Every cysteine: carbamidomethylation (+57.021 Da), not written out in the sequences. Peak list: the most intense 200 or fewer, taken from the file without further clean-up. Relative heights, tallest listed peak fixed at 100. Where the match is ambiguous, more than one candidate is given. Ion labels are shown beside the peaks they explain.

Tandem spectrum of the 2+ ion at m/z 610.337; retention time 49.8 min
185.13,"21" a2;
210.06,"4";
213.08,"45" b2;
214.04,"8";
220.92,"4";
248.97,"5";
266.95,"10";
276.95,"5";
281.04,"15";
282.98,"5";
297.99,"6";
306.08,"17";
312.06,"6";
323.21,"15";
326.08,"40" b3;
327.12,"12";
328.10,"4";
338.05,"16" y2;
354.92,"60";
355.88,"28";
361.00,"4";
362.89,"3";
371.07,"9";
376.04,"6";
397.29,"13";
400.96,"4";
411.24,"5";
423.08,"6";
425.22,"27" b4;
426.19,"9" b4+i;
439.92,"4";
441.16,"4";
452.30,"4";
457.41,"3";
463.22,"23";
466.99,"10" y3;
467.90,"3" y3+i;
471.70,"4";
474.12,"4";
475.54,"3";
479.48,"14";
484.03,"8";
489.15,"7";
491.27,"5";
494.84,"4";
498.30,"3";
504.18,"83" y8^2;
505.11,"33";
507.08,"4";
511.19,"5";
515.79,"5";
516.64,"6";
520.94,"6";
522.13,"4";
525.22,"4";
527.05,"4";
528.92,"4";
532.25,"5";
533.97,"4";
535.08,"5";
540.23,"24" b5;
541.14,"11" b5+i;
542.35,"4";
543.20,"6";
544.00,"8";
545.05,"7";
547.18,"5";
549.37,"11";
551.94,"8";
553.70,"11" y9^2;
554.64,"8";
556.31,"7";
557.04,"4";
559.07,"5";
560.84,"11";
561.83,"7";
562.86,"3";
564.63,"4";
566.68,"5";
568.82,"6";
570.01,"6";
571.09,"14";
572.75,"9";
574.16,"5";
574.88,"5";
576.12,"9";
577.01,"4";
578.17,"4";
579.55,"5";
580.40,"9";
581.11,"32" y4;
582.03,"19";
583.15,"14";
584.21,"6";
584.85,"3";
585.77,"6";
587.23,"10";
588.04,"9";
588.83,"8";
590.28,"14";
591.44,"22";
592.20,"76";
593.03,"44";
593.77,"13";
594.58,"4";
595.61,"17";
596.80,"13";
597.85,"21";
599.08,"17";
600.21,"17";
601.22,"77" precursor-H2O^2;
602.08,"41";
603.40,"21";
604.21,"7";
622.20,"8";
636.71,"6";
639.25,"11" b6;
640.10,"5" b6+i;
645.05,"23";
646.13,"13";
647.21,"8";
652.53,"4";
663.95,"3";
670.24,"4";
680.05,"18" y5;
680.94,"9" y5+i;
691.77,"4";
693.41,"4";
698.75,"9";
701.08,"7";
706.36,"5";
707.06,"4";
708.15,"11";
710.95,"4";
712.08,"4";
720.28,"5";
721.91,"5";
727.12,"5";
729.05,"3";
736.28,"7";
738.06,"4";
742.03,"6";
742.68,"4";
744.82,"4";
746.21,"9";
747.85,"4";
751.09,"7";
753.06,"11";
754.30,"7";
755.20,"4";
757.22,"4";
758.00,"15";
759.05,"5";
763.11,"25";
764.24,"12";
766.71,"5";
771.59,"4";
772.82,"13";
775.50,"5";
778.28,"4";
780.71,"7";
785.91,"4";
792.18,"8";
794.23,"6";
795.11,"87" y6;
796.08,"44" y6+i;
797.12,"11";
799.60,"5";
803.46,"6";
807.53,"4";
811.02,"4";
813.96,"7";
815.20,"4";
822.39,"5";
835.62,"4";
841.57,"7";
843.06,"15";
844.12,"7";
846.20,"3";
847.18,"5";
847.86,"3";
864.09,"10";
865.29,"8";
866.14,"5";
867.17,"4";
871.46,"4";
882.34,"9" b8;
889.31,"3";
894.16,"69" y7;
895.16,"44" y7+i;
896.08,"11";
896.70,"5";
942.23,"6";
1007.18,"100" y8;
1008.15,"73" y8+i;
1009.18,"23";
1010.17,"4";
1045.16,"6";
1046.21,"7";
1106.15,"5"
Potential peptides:
1) IVIVDVNEYR (confident, 99%)
Formula: C55H90N14O17
Monoisotopic mass: 1218.6608 Da
Matched intensity: 36%
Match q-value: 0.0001
Order not shown by the fragments: Y9-R10

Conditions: Untargeted LC-MS runs of samples labelled Opuntia (prickly pear cactus), in two groups coded E and EndoR that were acquired on different occasions. enzyme=trypsin. Fragment ions were generated by CID. Low-resolution MS/MS; allow 0.5 m/z on fragment masses.